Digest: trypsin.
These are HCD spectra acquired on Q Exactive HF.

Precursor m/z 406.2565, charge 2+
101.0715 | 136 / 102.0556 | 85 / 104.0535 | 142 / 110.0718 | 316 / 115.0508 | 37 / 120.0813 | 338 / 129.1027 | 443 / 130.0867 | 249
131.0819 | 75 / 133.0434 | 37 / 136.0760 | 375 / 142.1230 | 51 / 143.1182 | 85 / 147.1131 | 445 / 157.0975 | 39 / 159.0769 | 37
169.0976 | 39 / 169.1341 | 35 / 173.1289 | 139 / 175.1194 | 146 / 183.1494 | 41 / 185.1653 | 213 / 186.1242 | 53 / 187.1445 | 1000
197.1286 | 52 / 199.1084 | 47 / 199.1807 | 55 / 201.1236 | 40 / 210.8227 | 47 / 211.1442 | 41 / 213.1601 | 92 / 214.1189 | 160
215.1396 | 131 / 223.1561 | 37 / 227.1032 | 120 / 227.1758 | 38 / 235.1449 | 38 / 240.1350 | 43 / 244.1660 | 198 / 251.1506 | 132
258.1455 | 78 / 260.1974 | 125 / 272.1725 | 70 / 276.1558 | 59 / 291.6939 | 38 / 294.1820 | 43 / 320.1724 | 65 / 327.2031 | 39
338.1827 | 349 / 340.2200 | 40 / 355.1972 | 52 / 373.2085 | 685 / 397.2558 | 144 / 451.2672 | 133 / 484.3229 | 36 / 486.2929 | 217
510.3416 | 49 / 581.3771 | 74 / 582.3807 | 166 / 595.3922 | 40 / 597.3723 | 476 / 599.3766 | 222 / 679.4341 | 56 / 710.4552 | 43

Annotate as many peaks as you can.
ion	m/z
y1+	147.1131
y2+	260.1974
y3+	397.2558
y4+	510.3416
y5+	597.3723
y6+	710.4552
b2+	215.1396
y1-H2O+	129.1027
y1-NH3+	130.0867
b2-H2O+	197.1286
a2+	187.1445
int(SLH-H2O)	320.1724
int(SLH)	338.1827
int(ISLH)	451.2672
imm H	110.0718

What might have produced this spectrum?
1) TISLHLK | very strong

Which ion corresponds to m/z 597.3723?
Peak m/z 597.3723 -> y5+: the last 5 residues (SLHLK), charge 1+.